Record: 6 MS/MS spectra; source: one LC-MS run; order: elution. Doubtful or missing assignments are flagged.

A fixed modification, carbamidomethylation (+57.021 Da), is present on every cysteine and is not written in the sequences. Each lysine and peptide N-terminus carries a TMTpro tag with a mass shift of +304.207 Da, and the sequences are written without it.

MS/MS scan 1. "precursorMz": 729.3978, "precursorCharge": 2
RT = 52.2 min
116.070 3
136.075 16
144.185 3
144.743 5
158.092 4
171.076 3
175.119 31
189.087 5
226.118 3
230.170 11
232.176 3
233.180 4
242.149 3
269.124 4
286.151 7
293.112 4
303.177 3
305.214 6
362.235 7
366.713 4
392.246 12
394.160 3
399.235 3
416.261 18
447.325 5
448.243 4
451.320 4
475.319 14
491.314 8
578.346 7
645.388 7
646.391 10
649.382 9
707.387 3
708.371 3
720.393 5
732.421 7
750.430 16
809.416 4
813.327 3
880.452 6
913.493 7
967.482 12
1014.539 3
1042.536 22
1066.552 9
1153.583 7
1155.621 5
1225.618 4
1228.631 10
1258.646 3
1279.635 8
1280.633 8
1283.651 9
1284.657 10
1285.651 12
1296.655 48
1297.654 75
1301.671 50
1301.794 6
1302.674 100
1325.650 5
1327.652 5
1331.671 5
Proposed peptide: SVSATYELQR - secure
Modified residues: only the fixed ones
Calculated monoisotopic mass: 1456.7846 Da
Share of listed intensity explained: 32%
From protein: Apolipoprotein B-100 (APOB, P04114)
Ion assignments:
ion	m/z
y1	175.119
b7	1042.536
y3	416.261
b5	750.430
Imm-Y	136.075
b1	392.246
y8	967.482
y9	1066.552
b4	649.382
b2	491.314
y2-NH3	286.151
b3	578.346
b6	913.493
b5-H2O	732.421
intact tag	305.214
y7	880.452
prec-H2O++	720.393
b8	1155.621
y1-NH3	158.092
y6	809.416
y2	303.177
y3-NH3	399.235
y5	708.371
a7	1014.539
int(TYE)	394.160

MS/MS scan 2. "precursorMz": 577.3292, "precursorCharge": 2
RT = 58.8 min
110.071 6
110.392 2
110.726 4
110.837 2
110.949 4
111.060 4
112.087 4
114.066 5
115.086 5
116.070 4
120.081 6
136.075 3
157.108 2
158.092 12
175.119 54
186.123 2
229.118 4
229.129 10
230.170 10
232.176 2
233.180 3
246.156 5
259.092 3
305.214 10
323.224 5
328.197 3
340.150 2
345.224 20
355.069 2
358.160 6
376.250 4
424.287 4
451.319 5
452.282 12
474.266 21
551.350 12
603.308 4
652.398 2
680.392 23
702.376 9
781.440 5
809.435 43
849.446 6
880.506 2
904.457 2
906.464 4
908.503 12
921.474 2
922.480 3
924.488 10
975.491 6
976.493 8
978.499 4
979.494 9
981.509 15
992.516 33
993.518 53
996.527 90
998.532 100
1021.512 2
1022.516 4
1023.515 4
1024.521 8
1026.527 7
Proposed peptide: FVEQ[Deamidated]VAR - secure
Modified residues: deamidation on Q4
Calculated monoisotopic mass: 1152.6464 Da
Share of listed intensity explained: 39%
From protein: Collagen alpha-2(VI) chain (COL6A2, P12110)
Ion assignments:
ion	m/z
y1	175.119
b4	809.435
b3	680.392
y4	474.266
y3	345.224
b1	452.282
b2	551.350
b5	908.503
y1-NH3	158.092
y2-NH3	229.129
intact tag	305.214
y6	702.376
int(VEQ[Deamidated])	358.160
Imm-F	120.081
y2	246.156
a4	781.440
Imm-R-NH3	112.087
a1	424.287
y5	603.308
y3-NH3	328.197
a5	880.506
y1-H2O	157.108
a3	652.398
int(VEQ[Deamidated]-H2O)	340.150

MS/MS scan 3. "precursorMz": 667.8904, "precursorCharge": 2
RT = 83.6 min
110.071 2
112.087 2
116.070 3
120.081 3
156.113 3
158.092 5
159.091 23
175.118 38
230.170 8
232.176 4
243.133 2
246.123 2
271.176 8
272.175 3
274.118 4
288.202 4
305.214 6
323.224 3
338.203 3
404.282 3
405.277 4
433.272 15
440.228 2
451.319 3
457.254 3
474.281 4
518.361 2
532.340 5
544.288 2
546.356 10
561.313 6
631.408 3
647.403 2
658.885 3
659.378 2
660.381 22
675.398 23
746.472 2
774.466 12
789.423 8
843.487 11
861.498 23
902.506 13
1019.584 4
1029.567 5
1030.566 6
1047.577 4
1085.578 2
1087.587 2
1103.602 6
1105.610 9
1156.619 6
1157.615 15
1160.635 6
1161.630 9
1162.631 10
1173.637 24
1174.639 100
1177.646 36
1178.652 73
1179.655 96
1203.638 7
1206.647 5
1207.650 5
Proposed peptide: QIQ[Deamidated]VSWLR - secure
Modified residues: deamidation on Q3
Calculated monoisotopic mass: 1333.7679 Da
Share of listed intensity explained: 37%
From protein: Immunoglobulin heavy constant mu (IGHM, P01871)
Ion assignments:
ion	m/z
y1	175.118
b3	675.398
Imm-W	159.091
b5	861.498
y5	660.381
b1	433.272
y7	902.506
b4	774.466
b5-H2O	843.487
b2	546.356
y2-NH3	271.176
y6	789.423
intact tag	305.214
b6-H2O M+1	1030.566
y4	561.313
b6-H2O	1029.567
y1-NH3	158.092
y2	288.202
b6	1047.577
y3	474.281
a1	405.277
a6	1019.584
prec-H2O++	658.885
y3-NH3	457.254
prec-NH3++	659.378
y4-NH3	544.288
a3	647.403
Imm-R-NH3	112.087
a2	518.361
a4	746.472

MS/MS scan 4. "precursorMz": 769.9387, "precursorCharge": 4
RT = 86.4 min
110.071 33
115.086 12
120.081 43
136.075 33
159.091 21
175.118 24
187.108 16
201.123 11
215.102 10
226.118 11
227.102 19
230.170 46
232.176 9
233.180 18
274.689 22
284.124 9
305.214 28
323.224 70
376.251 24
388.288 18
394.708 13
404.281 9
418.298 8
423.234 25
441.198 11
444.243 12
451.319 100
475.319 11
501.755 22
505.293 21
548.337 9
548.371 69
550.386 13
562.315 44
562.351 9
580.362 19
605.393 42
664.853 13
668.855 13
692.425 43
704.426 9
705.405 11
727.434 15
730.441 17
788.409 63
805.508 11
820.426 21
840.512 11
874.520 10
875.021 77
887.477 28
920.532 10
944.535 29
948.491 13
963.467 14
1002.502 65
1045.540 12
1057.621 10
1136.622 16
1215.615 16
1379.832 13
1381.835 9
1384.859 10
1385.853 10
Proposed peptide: unidentified

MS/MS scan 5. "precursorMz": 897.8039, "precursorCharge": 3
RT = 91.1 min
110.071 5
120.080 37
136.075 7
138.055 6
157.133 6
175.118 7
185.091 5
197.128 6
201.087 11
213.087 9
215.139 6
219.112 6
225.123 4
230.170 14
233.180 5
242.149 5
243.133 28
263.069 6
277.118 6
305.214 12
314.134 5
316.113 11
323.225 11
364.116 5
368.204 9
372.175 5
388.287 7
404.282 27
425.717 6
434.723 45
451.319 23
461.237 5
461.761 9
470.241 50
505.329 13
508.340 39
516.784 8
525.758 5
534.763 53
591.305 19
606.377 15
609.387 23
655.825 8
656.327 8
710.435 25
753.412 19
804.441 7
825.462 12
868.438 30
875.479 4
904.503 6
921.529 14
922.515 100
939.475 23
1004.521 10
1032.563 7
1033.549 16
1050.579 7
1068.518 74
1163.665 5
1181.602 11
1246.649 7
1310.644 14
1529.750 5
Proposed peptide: VTTM[Oxidation]DAELEFAIQPN[Deamidated]TTGK - secure
Modified residues: oxidation on M4 and deamidation on N15
Calculated monoisotopic mass: 2690.3970 Da
Share of listed intensity explained: 70%
Ion assignments:
ion	m/z
y6	922.515
b7	1068.518
y2	508.340
Imm-F	120.080
b5	868.438
int(EL)	243.133
b1	404.282
y4	710.435
y1	451.319
b6	939.475
y3	609.387
b4	753.412
y7-NH3	1033.549
b3	606.377
b9	1310.644
b2	505.329
intact tag	305.214
y5	825.462
int(AE)	201.087
int(DAE)	316.113
b8	1181.602
b7-CH4SO	1004.521
y6++	461.761
int(PN[Deamidated])	213.087
y7-H2O++	516.784
b9-CH4SO	1246.649
b5-CH4SO	804.441
y7	1050.579
y7-H2O	1032.563
y6-H2O	904.503
int(FA)	219.112
int(EL-CO)	215.139
int(EF)	277.118
int(M[Oxidation]D)	263.069
int(ELE)	372.175
int(LEFA)	461.237
int(PN[Deamidated]T)	314.134
int(IQ)	242.149
int(PN[Deamidated]-CO)	185.091
y8	1163.665
int(TM[Oxidation]D)	364.116
b6-CH4SO	875.479
int(EL-H2O)	225.123

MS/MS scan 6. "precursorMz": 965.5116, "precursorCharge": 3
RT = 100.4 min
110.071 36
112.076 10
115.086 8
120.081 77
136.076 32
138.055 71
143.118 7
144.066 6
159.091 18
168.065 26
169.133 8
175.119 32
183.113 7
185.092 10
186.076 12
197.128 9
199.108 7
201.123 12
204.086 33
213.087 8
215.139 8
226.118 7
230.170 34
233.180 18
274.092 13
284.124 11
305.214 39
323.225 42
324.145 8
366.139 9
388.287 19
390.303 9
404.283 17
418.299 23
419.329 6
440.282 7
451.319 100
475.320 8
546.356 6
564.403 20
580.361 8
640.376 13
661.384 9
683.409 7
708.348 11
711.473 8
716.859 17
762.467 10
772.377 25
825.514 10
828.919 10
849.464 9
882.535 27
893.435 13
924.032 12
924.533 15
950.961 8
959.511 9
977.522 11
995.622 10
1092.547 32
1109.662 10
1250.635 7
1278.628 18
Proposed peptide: INESTQN[Deamidated]WHQLENIGNFIK - secure
Modified residues: deamidation on N7
Calculated monoisotopic mass: 2893.5220 Da
Share of listed intensity explained: 48%
From protein: Calponin-1 (CNN1, P51911)
Ion assignments:
ion	m/z
y1	451.319
Imm-F	120.081
intact tag	305.214
Imm-H	110.071
b7	1092.547
y5	882.535
b10++	772.377
b1	418.299
y2	564.403
Imm-W	159.091
b8	1278.628
b12++	893.435
b6	977.522
b9++	708.348
b11++	828.919
y4	825.514
y6	995.622
y7	1109.662
y13++	959.511
a1	390.303
b3	661.384
b5	849.464
int(WH)	324.145
y3	711.473
a8	1250.635

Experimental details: The biological material was derived from Homo sapiens. Peptides were produced with trypsin as the protease. Data were collected with HCD fragmentation on Orbitrap Exploris 480.